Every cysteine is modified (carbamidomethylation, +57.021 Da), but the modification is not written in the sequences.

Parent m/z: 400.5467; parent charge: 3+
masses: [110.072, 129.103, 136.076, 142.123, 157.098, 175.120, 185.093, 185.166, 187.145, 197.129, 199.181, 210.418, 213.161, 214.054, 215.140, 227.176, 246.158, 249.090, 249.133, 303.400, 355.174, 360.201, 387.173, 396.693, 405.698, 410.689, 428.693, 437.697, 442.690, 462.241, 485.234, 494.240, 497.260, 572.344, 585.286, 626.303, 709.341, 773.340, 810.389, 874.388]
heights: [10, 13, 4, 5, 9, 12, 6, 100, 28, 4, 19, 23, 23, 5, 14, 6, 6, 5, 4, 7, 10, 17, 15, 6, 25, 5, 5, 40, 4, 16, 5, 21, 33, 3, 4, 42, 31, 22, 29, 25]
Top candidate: VIITM[+15.9949]EHNAR 99%
PTMs: oxidation on M5 | Chemical formula: C50H86N16O16S | Intensity explained: 86%
Peak identities: 185.17 [a2], 626.30 [y5], 437.70 [y7++], 497.26 [y4], 709.34 [y6-CH4SO], 810.39 [y7-CH4SO], 187.15 [int IT-CO], 405.70 [y7-CH4SO++], 874.39 [y7], 213.16 [b2], 773.34 [y6], 494.24 [y8++], 199.18 [int II-CO], 360.20 [y3], 462.24 [y8-CH4SO++], 387.17 [y6++], 215.14 [int IT], 175.12 [y1], 110.07 [H immonium], 355.17 [y6-CH4SO++], 227.18 [int II], 246.16 [y2], 249.09 [int TM[+15.9949]], 428.69 [y7-H2O++], 485.23 [y8-H2O++], 249.13 [y4++], 197.13 [int IT-H2O]

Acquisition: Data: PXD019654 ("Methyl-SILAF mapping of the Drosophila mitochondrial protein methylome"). The sample was prepared from Drosophila melanogaster. The protease used was trypsin. Dissociation method: HCD.